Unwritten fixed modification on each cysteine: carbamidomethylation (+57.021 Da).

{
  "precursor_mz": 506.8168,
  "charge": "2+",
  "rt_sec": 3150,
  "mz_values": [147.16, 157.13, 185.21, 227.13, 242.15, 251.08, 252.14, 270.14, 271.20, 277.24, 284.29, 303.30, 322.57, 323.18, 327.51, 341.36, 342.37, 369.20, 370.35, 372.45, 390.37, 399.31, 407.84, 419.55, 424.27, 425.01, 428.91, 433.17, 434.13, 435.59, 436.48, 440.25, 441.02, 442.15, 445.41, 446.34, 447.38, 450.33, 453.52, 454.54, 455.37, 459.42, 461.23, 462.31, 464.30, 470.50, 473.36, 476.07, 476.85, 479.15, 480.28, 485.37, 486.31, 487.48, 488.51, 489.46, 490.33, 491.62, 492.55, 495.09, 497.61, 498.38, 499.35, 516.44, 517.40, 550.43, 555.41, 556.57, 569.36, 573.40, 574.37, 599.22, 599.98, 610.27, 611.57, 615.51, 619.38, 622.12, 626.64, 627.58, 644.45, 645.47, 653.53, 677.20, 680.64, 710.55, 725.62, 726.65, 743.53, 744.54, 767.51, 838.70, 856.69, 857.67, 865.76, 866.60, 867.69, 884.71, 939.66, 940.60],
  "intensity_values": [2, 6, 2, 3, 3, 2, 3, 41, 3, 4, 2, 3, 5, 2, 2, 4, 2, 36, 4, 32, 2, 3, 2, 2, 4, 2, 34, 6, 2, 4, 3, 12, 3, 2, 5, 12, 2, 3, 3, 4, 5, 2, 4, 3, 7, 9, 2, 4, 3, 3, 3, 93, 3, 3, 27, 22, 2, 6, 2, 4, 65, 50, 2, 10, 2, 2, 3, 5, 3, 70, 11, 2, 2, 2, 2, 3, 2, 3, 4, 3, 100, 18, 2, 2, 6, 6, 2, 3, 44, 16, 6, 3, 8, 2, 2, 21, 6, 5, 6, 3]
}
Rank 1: (+43.01)-IIVAGGRGVK, probability 0.85
Formula: C44H81N15O12
Calculated monoisotopic mass: 1011.6189 Da
Error: +0.1 ppm
Backbone bonds with an ion: 9 of 9
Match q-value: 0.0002
Protein's organism: Bacillus subtilis
Neutral mass: 1011.619 Da
Peak assignments: y1 = 147.16, y3 = 303.30, y4 = 459.42, y5 = 516.44, y6 = 573.40, y7 = 644.45, y8 = 743.53, y8++ = 372.45, y9 = 856.69, y9++ = 428.91, b1 = 157.13, b2 = 270.14, b3 = 369.20, b4 = 440.25, b7 = 710.55, b8 = 767.51, b9 = 866.60, b2-H2O = 252.14, a3 = 341.36, parent-H2O++ = 497.61, b3 isotope = 370.35, y5 isotope = 517.40, y6 isotope = 574.37, y7 isotope = 645.47, y8 isotope = 744.54, y9 isotope = 857.67, b9 isotope = 867.69

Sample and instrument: Sample organism: Bacillus subtilis subsp. subtilis str. 168. Conditions of this sample: strain: 168 trp+; material: cells; extract: Lys-C digest; method: LTQ Orbitrap Elite, CID. Which fragmentation method? CID. The fragment scans are low resolution (about ±0.5 m/z).